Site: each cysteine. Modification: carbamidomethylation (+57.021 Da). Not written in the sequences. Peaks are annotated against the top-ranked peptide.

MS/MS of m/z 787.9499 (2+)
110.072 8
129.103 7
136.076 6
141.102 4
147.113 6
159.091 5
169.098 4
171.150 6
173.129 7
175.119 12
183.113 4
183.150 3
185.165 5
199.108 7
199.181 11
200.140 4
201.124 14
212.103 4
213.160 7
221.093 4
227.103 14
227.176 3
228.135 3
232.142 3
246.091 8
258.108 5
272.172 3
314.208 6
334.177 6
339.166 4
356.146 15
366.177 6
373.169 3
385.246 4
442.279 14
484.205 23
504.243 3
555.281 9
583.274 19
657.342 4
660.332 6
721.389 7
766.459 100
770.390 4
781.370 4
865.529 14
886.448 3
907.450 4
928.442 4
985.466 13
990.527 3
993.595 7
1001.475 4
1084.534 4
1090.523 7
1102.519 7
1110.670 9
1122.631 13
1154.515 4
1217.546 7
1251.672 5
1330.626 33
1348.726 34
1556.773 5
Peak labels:
y1	175.119
y2	232.142
y4	442.279
y7	766.459
y8	865.529
y9	993.595
y10	1122.631
y11	1251.672
y12	1348.726
b2	227.176
a2	199.181
int(PEE)	356.146
int(PEEQ)	484.205
int(PEEQV)	583.274
Call: IIPEEQVPVQPIGR
Reliability: very strong
Formula: C71H119N19O21 | Theoretical neutral mass: 1573.8828 Da | Bond coverage: 9 of 13 | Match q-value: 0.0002 | Protein: Catalase (katE, A0ABY3ZCM1) | Species: Streptomyces rimosus | Measured neutral mass: 1573.885 Da

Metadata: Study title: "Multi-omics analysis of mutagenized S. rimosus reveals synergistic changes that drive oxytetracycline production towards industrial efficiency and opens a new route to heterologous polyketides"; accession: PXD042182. Organism(s): Streptomyces rimosus subsp. rimosus. Recorded for this sample: material: cells. Cleavage enzyme: trypsin. The instrument was Q Exactive HF. The peak lists were processed by MaxQuant, which moves fragments of known charge to their 1+ m/z.